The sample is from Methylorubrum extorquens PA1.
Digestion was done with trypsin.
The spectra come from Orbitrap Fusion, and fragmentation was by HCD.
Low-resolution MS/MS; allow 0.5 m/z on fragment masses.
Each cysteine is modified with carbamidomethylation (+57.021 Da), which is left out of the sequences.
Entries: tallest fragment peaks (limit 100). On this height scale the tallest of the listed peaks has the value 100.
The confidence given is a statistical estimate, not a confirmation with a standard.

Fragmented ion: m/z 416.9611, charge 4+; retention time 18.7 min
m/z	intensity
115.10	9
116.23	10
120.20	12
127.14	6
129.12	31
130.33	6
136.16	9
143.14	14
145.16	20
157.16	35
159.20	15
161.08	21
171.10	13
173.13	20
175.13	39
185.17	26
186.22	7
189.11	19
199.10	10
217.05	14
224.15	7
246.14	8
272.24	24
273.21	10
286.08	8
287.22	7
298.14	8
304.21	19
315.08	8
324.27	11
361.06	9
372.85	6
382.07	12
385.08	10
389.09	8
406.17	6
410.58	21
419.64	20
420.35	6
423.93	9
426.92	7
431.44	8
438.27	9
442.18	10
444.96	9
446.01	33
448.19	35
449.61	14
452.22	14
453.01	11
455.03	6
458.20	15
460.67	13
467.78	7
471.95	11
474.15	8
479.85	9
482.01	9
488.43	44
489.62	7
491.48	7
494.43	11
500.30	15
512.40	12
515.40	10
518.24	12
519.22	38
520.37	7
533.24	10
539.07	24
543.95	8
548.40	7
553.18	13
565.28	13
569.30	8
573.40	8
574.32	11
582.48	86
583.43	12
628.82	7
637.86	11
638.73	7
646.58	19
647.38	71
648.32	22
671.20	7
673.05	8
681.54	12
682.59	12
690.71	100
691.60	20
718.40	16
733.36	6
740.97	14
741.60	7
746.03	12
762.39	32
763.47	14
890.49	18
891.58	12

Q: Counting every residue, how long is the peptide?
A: 15 residues long.

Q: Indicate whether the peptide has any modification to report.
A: No.

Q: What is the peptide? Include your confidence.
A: IATSESWKDKASGER - firm

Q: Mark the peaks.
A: a2 or y1-H2O = 157.16, imm W = 159.20, y1 = 175.13, b2 = 185.17, y2 = 304.21, y8^2 = 446.01, y4 = 448.19, b8^2 = 452.22, y5 = 519.22, y5 M+1 = 520.37, y9^2 = 539.07, y10^2 = 582.48, y6 = 647.38, y6 M+1 = 648.32, b13^2 or y12-H2O^2 = 681.54, y12^2 = 690.71, y13^2 = 740.97, b14^2 = 746.03, y7 = 762.39, y7 M+1 = 763.47, y8 = 890.49, y8 M+1 = 891.58

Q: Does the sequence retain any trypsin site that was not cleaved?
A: The chain stayed uncut after K8 and K10, which makes 2.